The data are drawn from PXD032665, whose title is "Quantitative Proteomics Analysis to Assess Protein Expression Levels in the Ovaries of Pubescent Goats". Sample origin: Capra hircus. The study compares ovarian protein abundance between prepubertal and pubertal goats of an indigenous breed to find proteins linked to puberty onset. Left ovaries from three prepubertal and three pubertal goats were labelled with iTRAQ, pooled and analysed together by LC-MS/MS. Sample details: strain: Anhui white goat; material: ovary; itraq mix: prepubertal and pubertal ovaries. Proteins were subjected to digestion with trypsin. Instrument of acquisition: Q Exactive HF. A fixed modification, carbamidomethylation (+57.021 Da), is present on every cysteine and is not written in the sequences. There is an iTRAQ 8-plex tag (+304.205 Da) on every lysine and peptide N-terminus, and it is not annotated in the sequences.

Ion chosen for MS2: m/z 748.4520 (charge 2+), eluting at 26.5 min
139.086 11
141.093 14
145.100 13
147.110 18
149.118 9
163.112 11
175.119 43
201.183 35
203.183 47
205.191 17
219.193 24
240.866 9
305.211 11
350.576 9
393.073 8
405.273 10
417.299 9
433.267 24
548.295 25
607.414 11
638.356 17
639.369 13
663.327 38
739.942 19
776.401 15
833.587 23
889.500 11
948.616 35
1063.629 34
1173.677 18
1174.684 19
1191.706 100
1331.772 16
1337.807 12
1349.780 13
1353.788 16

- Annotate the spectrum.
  [(175.119, "y1"), (663.327, "b3"), (948.616, "y5"), (1063.629, "y6"), (548.295, "b2"), (433.267, "b1"), (833.587, "y4"), (739.942, "precursor-NH3²⁺"), (776.401, "b4"), (889.500, "b5"), (305.211, "tag ion"), (607.414, "y2"), (405.273, "a1"), (417.299, "y4²⁺")]

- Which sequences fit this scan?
    QDDILKR	firm, 99%

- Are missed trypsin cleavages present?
  1 skipped, after K6.

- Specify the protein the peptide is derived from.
  Aminoacyl tRNA synthase complex-interacting multifunctional protein 2 (A0A8C2R343), residues 59 to 65 (not unique: other genes encoding it, 1).